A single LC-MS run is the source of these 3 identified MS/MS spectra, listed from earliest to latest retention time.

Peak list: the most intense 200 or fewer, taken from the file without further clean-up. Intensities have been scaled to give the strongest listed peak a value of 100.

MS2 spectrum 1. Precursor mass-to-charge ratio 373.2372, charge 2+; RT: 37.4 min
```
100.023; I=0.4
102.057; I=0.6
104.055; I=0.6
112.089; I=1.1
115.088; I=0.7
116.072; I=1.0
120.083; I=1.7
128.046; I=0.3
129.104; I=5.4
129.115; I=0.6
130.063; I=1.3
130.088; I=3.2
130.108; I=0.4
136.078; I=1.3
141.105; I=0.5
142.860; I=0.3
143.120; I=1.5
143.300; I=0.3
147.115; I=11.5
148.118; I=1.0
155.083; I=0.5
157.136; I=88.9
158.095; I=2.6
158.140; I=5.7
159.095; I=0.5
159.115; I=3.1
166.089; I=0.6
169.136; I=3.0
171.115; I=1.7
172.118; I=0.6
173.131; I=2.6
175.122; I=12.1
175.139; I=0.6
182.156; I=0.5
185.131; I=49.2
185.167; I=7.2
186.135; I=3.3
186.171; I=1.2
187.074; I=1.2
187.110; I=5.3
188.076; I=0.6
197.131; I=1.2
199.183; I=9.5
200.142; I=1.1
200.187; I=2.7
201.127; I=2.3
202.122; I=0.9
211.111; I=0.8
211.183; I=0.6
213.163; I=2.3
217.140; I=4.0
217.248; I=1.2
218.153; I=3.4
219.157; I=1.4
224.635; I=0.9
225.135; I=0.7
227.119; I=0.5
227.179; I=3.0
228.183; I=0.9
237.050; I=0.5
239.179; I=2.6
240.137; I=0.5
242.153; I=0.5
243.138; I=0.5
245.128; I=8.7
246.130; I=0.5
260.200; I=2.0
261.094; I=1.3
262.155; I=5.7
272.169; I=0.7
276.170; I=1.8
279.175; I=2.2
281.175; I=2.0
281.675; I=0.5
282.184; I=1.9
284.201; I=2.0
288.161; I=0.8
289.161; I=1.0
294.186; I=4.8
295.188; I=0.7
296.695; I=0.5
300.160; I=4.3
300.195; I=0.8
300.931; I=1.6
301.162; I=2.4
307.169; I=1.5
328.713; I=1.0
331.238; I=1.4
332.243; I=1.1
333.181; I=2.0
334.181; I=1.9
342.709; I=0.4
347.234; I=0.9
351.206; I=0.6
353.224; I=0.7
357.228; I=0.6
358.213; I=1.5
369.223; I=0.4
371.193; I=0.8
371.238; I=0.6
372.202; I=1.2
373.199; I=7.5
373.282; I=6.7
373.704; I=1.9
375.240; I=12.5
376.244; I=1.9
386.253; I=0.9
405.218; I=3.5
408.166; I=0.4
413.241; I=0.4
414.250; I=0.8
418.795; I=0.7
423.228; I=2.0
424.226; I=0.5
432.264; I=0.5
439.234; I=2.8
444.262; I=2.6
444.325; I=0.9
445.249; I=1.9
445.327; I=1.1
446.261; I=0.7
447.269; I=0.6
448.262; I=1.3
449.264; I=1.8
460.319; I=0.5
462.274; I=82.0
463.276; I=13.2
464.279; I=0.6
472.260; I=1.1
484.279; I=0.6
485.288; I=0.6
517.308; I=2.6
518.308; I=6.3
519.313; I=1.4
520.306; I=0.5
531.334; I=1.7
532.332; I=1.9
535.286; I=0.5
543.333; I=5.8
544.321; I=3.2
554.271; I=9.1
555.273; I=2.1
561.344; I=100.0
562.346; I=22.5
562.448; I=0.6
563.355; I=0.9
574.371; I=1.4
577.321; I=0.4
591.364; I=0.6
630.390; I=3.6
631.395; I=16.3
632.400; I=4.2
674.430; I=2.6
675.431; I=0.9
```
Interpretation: ALVSISR
Est. probability: 0.99
Modified residues: none; Matched intensity: 69%; Residues whose order the peaks leave open: none
Peak identities:
112.089 → immonium R-NH3
129.115 → immonium R
157.136 → a2
158.095 → y1-NH3
158.140 → a2 isotope
159.115 → int(VS-CO)
173.131 → int(SI-CO)
175.122 → y1
185.131 → b2
185.167 → int(LV-CO)
186.135 → b2 isotope
186.171 → int(LV-CO) isotope
187.110 → int(VS)
201.127 → int(SI)
213.163 → int(LV)
245.128 → y2-NH3
246.130 → y2-NH3 isotope
262.155 → y2
272.169 → y5-H2O 2+
281.175 → y5 2+
281.675 → y5 2+ isotope
282.184 → int(LVS-H2O)
284.201 → b3
288.161 → int(SIS)
300.195 → int(LVS)
328.713 → y6-H2O 2+
353.224 → b4-H2O
357.228 → y3-H2O
358.213 → y3-NH3
371.238 → b4
375.240 → y3
376.244 → y3 isotope
444.262 → y4-H2O
445.249 → y4-NH3
462.274 → y4
463.276 → y4 isotope
464.279 → y4 2nd isotope
543.333 → y5-H2O
544.321 → y5-NH3
561.344 → y5
562.346 → y5 isotope
563.355 → y5 2nd isotope
674.430 → y6
675.431 → y6 isotope

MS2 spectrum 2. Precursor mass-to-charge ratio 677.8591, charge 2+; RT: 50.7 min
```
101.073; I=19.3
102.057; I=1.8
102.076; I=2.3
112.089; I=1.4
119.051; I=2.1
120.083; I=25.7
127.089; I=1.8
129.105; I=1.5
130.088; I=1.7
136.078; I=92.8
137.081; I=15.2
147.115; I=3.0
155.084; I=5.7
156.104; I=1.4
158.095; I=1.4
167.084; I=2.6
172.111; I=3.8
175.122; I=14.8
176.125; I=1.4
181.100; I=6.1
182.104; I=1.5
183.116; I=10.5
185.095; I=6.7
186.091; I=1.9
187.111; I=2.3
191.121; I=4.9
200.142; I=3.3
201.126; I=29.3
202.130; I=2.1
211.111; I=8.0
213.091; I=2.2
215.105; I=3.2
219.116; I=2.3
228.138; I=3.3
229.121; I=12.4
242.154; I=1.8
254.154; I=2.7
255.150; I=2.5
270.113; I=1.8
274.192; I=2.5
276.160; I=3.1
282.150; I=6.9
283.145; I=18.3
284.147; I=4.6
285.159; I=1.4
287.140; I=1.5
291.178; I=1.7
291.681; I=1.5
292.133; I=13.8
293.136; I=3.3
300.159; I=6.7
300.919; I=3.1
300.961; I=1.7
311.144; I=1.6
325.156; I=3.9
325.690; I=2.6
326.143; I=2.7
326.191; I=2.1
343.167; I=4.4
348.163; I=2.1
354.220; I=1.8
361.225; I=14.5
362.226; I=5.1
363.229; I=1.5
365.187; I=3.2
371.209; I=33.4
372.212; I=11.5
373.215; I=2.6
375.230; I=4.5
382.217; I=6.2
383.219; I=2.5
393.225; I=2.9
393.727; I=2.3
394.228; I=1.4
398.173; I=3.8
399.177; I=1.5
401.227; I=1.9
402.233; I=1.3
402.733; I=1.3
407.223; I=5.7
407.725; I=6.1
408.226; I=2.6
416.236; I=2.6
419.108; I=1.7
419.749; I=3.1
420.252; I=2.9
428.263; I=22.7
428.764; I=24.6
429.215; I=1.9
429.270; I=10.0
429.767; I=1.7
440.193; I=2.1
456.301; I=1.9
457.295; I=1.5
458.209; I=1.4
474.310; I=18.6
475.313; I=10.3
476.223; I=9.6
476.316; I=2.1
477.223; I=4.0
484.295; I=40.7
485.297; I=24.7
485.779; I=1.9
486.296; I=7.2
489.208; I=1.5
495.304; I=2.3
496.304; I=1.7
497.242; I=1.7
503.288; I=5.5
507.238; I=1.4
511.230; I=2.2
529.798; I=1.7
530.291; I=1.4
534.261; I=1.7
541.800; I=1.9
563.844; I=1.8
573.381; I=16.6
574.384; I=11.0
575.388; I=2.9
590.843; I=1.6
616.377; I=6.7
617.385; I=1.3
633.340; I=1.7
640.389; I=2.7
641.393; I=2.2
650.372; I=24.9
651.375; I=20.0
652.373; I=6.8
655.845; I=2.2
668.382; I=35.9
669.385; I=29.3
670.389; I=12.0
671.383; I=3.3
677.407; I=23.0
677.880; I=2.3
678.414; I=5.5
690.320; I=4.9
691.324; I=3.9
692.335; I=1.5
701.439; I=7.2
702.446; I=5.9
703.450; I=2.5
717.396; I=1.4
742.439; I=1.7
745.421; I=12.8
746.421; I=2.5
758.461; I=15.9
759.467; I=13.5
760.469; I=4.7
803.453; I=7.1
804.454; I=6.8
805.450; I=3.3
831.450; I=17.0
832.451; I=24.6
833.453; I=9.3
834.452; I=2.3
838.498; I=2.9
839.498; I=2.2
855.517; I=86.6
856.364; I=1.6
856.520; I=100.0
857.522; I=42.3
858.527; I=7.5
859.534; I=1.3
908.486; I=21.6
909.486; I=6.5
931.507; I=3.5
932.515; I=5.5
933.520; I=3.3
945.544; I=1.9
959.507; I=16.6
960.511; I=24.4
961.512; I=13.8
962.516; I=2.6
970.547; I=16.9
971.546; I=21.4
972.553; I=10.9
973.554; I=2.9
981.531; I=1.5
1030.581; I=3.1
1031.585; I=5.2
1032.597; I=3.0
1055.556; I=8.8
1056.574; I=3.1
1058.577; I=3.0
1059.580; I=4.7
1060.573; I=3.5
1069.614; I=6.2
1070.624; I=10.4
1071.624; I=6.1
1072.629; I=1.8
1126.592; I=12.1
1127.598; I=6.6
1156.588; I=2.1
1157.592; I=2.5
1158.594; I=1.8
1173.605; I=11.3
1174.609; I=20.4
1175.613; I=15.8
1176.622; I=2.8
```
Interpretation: EVAFYEIQVEK
Est. probability: 0.99
Modified residues: none; Matched intensity: 20%; Residues whose order the peaks leave open: E1-V2
Peak identities:
101.073 → immonium Q
102.057 → a1
102.076 → immonium Q isotope
120.083 → immonium F
129.105 → y1-H2O
130.088 → y1-NH3
136.078 → immonium Y
137.081 → immonium Y isotope
147.115 → y1
201.126 → a2
202.130 → a2 isotope
211.111 → b2-H2O
229.121 → b2
276.160 → y2
282.150 → b3-H2O
300.159 → b3
375.230 → y3
429.215 → b4-H2O
503.288 → y4
511.230 → int(AFYE)
534.261 → int(YEIQ)
616.377 → y5
617.385 → y5 isotope
745.421 → y6
746.421 → y6 isotope
908.486 → y7
909.486 → y7 isotope
1055.556 → y8
1126.592 → y9
1127.598 → y9 isotope
Probable second peptide in the scan: RVDIPSYQVDPGQVISVR (3+, m/z 676.71): y1 175.122, y2 274.192, y3 361.225, b3 371.209, y4 474.310, b4 484.295, y5 573.381, b6 668.382, y6 701.439, y7 758.461, b7 831.450, y8 855.517, b8 959.507, y9 970.547, b9 1058.577, y10 1069.614, b10 1173.605

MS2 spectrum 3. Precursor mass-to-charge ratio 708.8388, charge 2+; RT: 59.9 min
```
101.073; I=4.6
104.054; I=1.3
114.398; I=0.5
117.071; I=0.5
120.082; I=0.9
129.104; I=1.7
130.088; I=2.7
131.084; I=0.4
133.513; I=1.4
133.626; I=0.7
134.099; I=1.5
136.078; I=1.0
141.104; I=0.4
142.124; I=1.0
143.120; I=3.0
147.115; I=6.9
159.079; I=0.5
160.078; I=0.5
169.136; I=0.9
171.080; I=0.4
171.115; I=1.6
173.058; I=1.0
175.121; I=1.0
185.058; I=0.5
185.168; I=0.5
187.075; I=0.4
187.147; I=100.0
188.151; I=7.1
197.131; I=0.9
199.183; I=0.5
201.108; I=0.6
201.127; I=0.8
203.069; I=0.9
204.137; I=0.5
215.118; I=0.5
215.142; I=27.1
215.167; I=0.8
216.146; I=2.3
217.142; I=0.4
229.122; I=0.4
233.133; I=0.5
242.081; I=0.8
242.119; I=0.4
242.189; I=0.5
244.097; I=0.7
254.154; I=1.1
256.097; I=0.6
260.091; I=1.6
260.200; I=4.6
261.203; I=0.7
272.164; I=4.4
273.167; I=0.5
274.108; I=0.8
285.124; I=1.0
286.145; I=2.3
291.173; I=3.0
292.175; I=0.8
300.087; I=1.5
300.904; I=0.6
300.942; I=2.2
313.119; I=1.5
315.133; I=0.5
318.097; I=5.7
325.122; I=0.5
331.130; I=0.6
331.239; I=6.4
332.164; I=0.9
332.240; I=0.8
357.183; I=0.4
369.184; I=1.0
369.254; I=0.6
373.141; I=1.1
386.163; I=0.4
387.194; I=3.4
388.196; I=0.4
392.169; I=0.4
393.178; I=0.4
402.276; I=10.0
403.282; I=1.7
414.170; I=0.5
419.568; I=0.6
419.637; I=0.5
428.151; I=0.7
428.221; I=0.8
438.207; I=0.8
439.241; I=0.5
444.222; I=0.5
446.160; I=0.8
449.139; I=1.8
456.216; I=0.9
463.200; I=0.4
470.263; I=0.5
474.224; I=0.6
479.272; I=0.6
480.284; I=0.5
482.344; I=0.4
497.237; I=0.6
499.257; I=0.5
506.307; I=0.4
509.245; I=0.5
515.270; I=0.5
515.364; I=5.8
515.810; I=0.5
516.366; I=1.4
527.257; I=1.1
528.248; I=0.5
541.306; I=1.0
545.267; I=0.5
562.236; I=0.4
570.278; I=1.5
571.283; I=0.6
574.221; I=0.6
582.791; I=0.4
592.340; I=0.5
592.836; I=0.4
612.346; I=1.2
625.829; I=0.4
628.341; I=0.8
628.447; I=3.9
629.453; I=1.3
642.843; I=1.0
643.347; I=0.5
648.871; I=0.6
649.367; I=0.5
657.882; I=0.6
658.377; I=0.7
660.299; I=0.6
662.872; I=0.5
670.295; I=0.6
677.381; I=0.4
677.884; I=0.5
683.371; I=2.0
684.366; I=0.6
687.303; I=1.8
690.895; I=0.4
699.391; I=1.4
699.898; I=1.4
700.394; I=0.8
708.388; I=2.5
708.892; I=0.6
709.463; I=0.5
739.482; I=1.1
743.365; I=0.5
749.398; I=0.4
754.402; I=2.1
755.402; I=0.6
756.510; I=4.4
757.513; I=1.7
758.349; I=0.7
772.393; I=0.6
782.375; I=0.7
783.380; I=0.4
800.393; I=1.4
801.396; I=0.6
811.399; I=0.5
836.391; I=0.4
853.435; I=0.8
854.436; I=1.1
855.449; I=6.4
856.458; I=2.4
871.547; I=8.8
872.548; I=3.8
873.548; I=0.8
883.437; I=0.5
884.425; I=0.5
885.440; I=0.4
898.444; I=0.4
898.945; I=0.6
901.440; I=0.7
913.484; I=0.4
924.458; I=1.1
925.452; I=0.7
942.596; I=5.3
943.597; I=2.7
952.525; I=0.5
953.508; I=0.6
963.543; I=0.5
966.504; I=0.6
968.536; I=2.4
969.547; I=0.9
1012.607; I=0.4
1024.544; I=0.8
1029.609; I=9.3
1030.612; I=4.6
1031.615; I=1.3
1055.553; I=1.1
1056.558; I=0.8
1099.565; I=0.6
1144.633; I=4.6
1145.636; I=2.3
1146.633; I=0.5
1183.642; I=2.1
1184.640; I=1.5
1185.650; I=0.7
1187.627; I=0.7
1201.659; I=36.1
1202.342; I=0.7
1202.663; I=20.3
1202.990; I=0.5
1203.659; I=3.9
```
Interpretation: DSDMITALMTYR
Est. probability: 0.90
Modified residues: none; Matched intensity: 7%; Residues whose order the peaks leave open: D1-S2, A7-L8, M9-Y11
Peak identities:
104.054 → immonium M
136.078 → immonium Y
175.121 → y1
185.058 → b2-H2O
203.069 → b2
300.087 → b3-H2O
318.097 → b3
449.139 → b4
570.278 → y4
571.283 → y4 isotope
754.402 → y6
755.402 → y6 isotope
855.449 → y7
856.458 → y7 isotope
968.536 → y8
969.547 → y8 isotope

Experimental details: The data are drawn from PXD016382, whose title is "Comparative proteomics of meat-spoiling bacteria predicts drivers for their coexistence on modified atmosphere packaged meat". Experimental condition: material: bacterial cells; medium: meat simulation medium; time: exponential growth phase. Digestion: trypsin. These are HCD spectra acquired on Q Exactive HF-X.